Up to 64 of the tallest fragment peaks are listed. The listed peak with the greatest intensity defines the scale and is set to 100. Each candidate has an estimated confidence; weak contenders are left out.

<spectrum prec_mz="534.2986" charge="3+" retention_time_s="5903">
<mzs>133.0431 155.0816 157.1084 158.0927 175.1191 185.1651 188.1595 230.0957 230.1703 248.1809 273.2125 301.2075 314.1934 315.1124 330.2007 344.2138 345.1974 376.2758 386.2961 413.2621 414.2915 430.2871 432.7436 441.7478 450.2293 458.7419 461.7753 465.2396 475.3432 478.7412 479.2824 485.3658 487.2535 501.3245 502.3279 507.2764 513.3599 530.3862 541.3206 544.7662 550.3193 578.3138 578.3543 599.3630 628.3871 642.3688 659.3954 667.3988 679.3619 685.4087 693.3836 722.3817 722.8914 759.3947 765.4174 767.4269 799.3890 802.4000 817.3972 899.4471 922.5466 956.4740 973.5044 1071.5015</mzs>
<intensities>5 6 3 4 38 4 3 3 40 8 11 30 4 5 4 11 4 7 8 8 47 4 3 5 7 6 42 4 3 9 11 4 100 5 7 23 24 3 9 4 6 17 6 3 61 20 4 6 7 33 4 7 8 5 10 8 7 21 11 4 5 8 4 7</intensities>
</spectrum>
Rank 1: [+229.1629]-ALVDGPC[+57.0215]TQVRR - 99%
Modifications: a TMT 6/10/11-plex tag on the N-terminus and carbamidomethylation on C7
Molecular formula: C64[13C]4H118N21[15N]O20S
Error: +1.4 ppm
Share of listed intensity explained: 69%
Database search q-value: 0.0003
Organism: Homo sapiens
Peak identities: 133.0431 immonium C(cam), 155.0816 internal GP, 157.1084 y1-H2O+, 158.0927 y1-NH3+, 175.1191 y1+, 230.1703 cleaved tag, 273.2125 a1+, 301.2075 b1+, 314.1934 y2-NH3+, 315.1124 internal GPC[+57.0215], 330.2007 y5++, 386.2961 a2+, 413.2621 y3-NH3+, 414.2915 b2+, 430.2871 y3+, 450.2293 y7-NH3++, 458.7419 y7++, 478.7412 y8-NH3++, 485.3658 a3+, 487.2535 y8++, 513.3599 b3+, 541.3206 y4-NH3+, 544.7662 y9++, 628.3871 b4+, 642.3688 y5-NH3+, 659.3954 y5+, 667.3988 b5-H2O+, 685.4087 b5+, 802.4000 y6-NH3+, 899.4471 y7-NH3+, 956.4740 y8-NH3+, 973.5044 y8+, 1071.5015 y9-NH3+

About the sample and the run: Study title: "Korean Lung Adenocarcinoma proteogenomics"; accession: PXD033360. The origin of the sample is Homo sapiens. Recorded for this sample: material: lung tissue; clinical group: never-smoker lung adenocarcinoma without EGFR or ALK alteration; extract: tryptic peptides, high-pH reversed-phase fraction, global proteome; fraction: 20. Protein cleavage by trypsin. The spectra come from Q Exactive, and fragmentation was by HCD.